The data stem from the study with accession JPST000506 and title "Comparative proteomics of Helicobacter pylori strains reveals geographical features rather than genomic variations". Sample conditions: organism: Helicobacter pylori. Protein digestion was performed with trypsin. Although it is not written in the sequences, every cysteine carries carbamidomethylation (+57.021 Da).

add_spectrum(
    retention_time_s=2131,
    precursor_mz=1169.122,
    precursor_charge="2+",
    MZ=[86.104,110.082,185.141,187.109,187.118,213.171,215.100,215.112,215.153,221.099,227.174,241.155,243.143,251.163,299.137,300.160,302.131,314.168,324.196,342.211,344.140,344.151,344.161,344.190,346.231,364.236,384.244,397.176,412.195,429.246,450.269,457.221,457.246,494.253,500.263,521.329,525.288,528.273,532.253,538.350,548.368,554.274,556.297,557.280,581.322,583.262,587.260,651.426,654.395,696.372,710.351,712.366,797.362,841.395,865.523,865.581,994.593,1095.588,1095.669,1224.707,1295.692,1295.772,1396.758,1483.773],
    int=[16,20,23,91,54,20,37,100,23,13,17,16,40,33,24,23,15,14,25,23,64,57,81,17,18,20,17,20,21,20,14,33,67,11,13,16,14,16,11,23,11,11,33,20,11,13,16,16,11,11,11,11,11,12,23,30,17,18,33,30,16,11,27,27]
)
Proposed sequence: DVEIVAINSTAETETLLHLIR
Certainty: confident
Chemical formula: C102H173N27O35
Monoisotopic mass: 2336.2587 Da
Stretches of unproven order: D1-V2, A6-N8, T10-A11, E14-L16, H18-R21
Fragment matches:
| m/z | ion |
|---|---|
| 187.109 | a2 |
| 215.100 | b2 |
| 302.131 | internal TAE |
| 344.140 | b3 |
| 457.221 | b4 |
| 521.329 | y4-NH3 |
| 538.350 | y4 |
| 556.297 | b5 |
| 651.426 | y5 |
| 994.593 | y8 |
| 1095.588 | b11-H2O |
| 1095.669 | y9 |
| 1224.707 | y10 |
| 1396.758 | y12 |
| 1483.773 | y13 |